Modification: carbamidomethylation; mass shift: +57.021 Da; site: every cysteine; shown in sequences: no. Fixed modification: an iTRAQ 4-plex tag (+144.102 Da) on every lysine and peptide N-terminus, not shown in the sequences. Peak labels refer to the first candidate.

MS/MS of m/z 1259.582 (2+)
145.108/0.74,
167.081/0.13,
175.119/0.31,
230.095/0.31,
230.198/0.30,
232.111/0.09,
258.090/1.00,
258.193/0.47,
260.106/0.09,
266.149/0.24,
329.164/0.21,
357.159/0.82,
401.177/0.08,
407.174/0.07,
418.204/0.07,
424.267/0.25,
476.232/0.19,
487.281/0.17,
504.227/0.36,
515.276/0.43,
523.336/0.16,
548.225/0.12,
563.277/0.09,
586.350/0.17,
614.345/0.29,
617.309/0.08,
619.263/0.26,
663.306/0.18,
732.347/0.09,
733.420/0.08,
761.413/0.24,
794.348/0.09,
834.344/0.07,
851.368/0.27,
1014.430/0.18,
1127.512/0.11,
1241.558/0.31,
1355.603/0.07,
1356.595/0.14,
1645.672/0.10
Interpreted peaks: 145.108 [intact tag], 175.119 [y1+], 230.198 [a1+], 258.193 [b1+], 357.159 [internal PCV], 401.177 [y3-NH3+], 407.174 [internal CVF], 418.204 [y3+], 487.281 [a3+], 504.227 [internal PCVF], 515.276 [b3+], 586.350 [a4+], 614.345 [b4+], 617.309 [internal PCVFI], 663.306 [y6+], 733.420 [a5+], 761.413 [b5+], 794.348 [y7+], 834.344 [y8-NH3+], 851.368 [y8+], 1014.430 [y9+], 1127.512 [y10+], 1241.558 [y11+], 1355.603 [y12+]
Best hit: LPCVFICENNLYGMGTSNER [very high, 99%]
Calculated mass: 2517.1572 Da; Share of listed intensity explained: 63%; Bonds covered: 13 of 19; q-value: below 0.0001; Protein's organism: Mus musculus; Stretches of unproven order: P2-C3, I6-E8, G15-S17, N18-E19

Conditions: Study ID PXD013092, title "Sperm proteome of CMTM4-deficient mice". The sample derives from Mus musculus. Sample conditions: material: sperm; itraq mix: Cmtm4 knockout and wild type. Peptides were produced with trypsin as the protease. The experiment used Q Exactive as its mass spectrometer.